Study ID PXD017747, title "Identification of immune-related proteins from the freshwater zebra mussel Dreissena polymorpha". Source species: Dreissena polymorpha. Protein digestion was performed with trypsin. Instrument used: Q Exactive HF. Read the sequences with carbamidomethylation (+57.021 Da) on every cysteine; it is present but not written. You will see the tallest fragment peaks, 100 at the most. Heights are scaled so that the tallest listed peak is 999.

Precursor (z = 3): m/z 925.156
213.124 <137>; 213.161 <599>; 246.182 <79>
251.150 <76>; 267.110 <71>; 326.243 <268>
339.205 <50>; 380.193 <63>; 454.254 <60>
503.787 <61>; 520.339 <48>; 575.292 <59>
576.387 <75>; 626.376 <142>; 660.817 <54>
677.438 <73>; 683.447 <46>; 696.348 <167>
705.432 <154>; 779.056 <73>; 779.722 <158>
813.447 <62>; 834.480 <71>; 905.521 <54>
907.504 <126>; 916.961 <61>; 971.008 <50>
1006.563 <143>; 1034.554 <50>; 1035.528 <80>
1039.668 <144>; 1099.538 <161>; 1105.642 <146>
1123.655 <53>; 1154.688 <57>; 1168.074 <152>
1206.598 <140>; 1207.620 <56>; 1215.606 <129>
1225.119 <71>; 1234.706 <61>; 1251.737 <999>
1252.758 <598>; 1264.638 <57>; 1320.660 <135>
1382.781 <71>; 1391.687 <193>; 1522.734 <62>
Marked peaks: 213.16 b2, 246.18 y2, 251.15 internal LH, 267.11 internal HE, 326.24 b3, 339.21 internal PIQ, 380.19 internal LHE, 520.34 y9^2, 575.29 b10^2, 576.39 b5, 626.38 y11^2, 660.82 b12^2, 677.44 a6, 683.45 y6, 696.35 b13^2, 705.43 b6, 834.48 b7, 905.52 b8, 1006.56 a9, 1034.55 b9, 1039.67 y9, 1099.54 y20^2, 1154.69 y10, 1168.07 y21^2, 1206.60 b11, 1215.61 y22-18^2, 1234.71 y11-17, 1251.74 y11, 1264.64 b23^2, 1320.66 b12, 1382.78 y12, 1391.69 b13, 1522.73 b14
Best candidate: LVILHEEAEDGNAMPDLSRPIQVVK
Confidence: 99%
Next best: none
Chemical formula: C121H201N33O39S
Calculated monoisotopic mass: 2772.4480 Da
Explained intensity: 72%
Bonds covered: 17 of 24
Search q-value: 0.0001
Taxon: Dreissena polymorpha
Residues the ladder does not order: L1-V2, L17-R19, P20-V23, V24-K25